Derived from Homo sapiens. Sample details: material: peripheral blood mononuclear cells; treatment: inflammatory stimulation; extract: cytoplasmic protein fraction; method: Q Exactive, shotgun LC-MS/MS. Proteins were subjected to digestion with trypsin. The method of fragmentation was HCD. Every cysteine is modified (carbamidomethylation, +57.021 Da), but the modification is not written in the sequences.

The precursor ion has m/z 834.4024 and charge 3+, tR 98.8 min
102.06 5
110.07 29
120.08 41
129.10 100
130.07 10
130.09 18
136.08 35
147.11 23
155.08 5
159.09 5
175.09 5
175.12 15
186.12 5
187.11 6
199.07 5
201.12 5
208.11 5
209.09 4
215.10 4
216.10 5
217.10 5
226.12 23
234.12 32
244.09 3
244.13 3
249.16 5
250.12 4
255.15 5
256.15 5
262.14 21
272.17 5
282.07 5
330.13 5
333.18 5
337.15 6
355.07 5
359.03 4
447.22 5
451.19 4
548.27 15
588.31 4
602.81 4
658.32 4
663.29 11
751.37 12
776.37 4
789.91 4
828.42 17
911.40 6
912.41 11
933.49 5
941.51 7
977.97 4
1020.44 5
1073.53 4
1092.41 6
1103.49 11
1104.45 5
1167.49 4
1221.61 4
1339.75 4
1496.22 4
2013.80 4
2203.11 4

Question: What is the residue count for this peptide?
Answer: 21 amino acid residues.

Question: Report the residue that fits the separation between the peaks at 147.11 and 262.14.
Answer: The spacing of 115.03 matches aspartate (D), whose residue mass is 115.03.

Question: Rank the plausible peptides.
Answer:
* ENKNEKVIEHIM[+15.9949]EDLDTNADK (0.99)

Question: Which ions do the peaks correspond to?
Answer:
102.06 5 a1+
110.07 29 imm H
120.08 41 ?
129.10 100 y1-H2O+
130.07 10 ?
130.09 18 y1-NH3+
136.08 35 ?
147.11 23 y1+
155.08 5 ?
159.09 5 ?
175.09 5 ?
175.12 15 ?
186.12 5 ?
187.11 6 ?
199.07 5 ?
201.12 5 ?
208.11 5 ?
209.09 4 ?
215.10 4 ?
216.10 5 a2+
217.10 5 ?
226.12 23 ?
234.12 32 ?
244.09 3 b2+
244.13 3 y2-H2O+
249.16 5 ?
250.12 4 ?
255.15 5 ?
256.15 5 ?
262.14 21 y2+
272.17 5 ?
282.07 5 ?
330.13 5 ?
333.18 5 y3+
337.15 6 ?
355.07 5 ?
359.03 4 ?
447.22 5 y4+
451.19 4 ?
548.27 15 y5+
588.31 4 ?
602.81 4 b10-NH3++
658.32 4 ?
663.29 11 y6+
751.37 12 ?
776.37 4 y7+
789.91 4 ?
828.42 17 ?
911.40 6 ?
912.41 11 ?
933.49 5 ?
941.51 7 ?
977.97 4 ?
1020.44 5 y9+
1073.53 4 ?
1092.41 6 ?
1103.49 11 y10-CH4SO+
1104.45 5 ?
1167.49 4 y10+
1221.61 4 b10+
1339.75 4 ?
1496.22 4 ?
2013.80 4 ?
2203.11 4 ?